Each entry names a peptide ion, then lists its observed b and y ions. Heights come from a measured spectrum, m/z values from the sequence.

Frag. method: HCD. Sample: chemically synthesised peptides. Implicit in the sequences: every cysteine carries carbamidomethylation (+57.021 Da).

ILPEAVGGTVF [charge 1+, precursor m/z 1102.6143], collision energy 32
166.086 5 y1
227.175 16 b2
265.155 7 y2
366.202 2 y3
453.271 12 b4
480.245 7 y5
524.308 60 b5
579.314 19 y6
623.376 56 b6
650.351 9 y7
680.398 14 b7
737.419 21 b8
838.467 16 b9
876.446 100 y9
937.535 5 b10

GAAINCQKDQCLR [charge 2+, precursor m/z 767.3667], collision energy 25
200.103 50 b3
576.292 50 y4
611.277 100 y9^2+
667.819 100 y10^2+
691.319 50 y5
703.337 100 y11^2+
1107.503 50 y8
1221.546 100 y9

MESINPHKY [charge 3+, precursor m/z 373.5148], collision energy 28
182.081 23 y1
224.121 2 y3^2+
261.090 23 b2
272.648 25 y4^2+
310.176 49 y2
329.669 18 y5^2+
348.122 9 b3
386.211 10 y6^2+
429.727 40 y7^2+
447.235 72 y3
494.248 26 y8^2+
544.288 100 y4
658.331 38 y5
771.415 10 y6
858.447 6 y7

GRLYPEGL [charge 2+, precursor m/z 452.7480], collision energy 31
132.102 67 y1
189.123 78 y2
214.130 11 b2
294.169 14 b5^2+
327.214 12 b3
415.219 20 y4
490.277 92 b4
716.373 100 b6
773.394 55 b7

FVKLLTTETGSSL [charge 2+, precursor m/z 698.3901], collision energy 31
132.102 39 y1
219.134 100 y2
247.144 25 b2
306.166 15 y3
363.187 4 y4
375.239 13 b3
464.235 31 y5
466.776 6 b8^2+
488.323 47 b4
517.300 7 b9^2+
545.811 3 b10^2+
593.278 7 y6
601.407 48 b5
632.843 3 b12^2+
694.325 8 y7
702.455 23 b6
795.373 10 y8
803.503 13 b7
932.545 25 b8
1021.541 3 y10
1033.593 11 b9
1090.614 10 b10
1149.636 16 y11
1177.646 15 b11
1264.678 4 b12

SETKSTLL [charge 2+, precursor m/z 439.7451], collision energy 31
132.102 100 y1
217.082 52 b2
245.186 12 y2
318.130 6 b3
374.198 16 b7^2+
533.257 5 b5
561.361 7 y5
634.304 28 b6
662.408 40 y6
747.388 12 b7

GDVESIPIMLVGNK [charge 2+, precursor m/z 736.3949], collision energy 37
147.113 6 y1
173.056 8 b2
261.156 9 y2
272.124 26 b3
318.177 41 y3
401.167 7 b4
417.246 42 y4
436.257 4 y8^2+
488.199 7 b5
530.330 25 y5
601.283 1 b6
661.370 29 y6
774.454 6 y7
871.507 100 y8
984.591 8 y9
1071.623 10 y10
1200.666 4 y11

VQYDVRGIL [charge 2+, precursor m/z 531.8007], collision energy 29
132.102 3 y1
228.134 35 b2
391.198 1 b3
409.711 3 b7^2+
458.309 2 y4
482.267 4 y8^2+
557.377 22 y5
672.404 14 y6
818.416 4 b7
835.467 100 y7
931.500 3 b8
963.526 7 y8

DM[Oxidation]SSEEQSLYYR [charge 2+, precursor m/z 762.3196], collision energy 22
175.119 25 y1
263.070 100 b2
338.182 65 y2
350.102 38 b3
437.134 12 b4
501.246 90 y3
566.176 15 b5
614.330 22 y4
631.288 7 y10^2+
695.219 17 b6
701.362 53 y5
704.806 8 y11^2+
823.277 16 b7
829.420 36 y6
910.309 7 b8
958.463 40 y7
1023.394 14 b9
1087.505 28 y8
1174.537 30 y9
1186.457 11 b10
1261.570 67 y10
1349.520 4 b11

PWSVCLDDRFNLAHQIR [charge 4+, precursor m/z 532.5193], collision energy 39
175.119 68 y1
277.164 25 y4^2+
284.139 26 b2
288.203 14 y2
371.171 14 b3
416.262 25 y3
423.899 7 y10^3+
553.320 43 y4
577.831 32 y9^2+
624.358 27 y5
635.344 69 y10^2+
692.858 35 y11^2+
749.400 32 y12^2+
829.415 100 y13^2+
851.485 7 y7
878.949 14 y14^2+
922.465 30 y15^2+
998.553 10 y8

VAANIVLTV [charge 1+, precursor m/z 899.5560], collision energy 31
171.113 15 b2
219.134 5 y2
242.150 11 b3
332.218 3 y3
356.193 57 b4
469.277 100 b5
568.345 32 b6
681.429 9 b7
782.477 3 b8

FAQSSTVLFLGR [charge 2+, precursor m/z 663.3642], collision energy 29
175.119 8 y1
219.113 66 b2
232.140 45 y2
345.224 43 y3
347.171 55 b3
434.203 18 b4
492.293 70 y4
521.235 4 b5
554.311 19 y10^2+
589.830 3 y11^2+
605.377 76 y5
622.283 2 b6
704.445 35 y6
721.352 2 b7
805.493 41 y7
834.436 2 b8
892.525 51 y8
979.557 100 y9
1107.616 27 y10
1178.653 7 y11

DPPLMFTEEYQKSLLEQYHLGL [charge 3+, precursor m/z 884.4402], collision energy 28
213.087 48 b2
302.207 3 y3
310.140 33 b3
423.224 36 b4
439.266 15 y4
486.761 1 y8^2+
554.264 21 b5
602.330 9 y5
650.867 5 y11^2+
701.333 13 b6
714.896 2 y12^2+
730.388 10 y6
740.345 1 b12^2+
783.861 4 b13^2+
796.428 6 y13^2+
802.380 4 b7
859.431 21 y7
860.949 7 y14^2+
896.945 4 b15^2+
925.470 9 y15^2+
931.423 2 b8
961.466 1 b16^2+
972.515 17 y8
975.994 26 y16^2+
1025.495 2 b17^2+
1049.528 52 y17^2+
1060.466 4 b9
1085.599 6 y9
1107.027 3 b18^2+
1115.048 49 y18^2+
1171.590 21 y19^2+
1172.631 15 y10
1175.557 2 b19^2+
1220.117 100 y20^2+
1300.726 3 y11

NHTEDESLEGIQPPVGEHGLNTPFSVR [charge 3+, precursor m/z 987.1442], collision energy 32
175.119 24 y1
252.109 64 b2
274.187 2 y2
353.157 11 b3
361.219 3 y3
482.199 6 b4
508.288 2 y4
528.217 3 b9^2+
564.301 9 y10^2+
597.226 8 b5
605.341 15 y5
657.333 6 y12^2+
706.388 5 y6
706.868 2 y13^2+
726.269 9 b6
755.394 16 y14^2+
803.920 100 y15^2+
813.301 9 b7
820.431 10 y7
926.385 6 b8
933.515 6 y8
953.003 2 y18^2+
990.537 24 y9
1017.524 3 y19^2+
1055.428 10 b9
1112.449 20 b10
1117.582 2 y21^2+
1127.596 14 y10
1225.533 10 b11
1226.572 8 b23^2+
1256.638 5 y11
1313.660 13 y12
1353.592 9 b12
1412.728 6 y13
1509.781 17 y14
1606.834 32 y15
1734.892 2 y16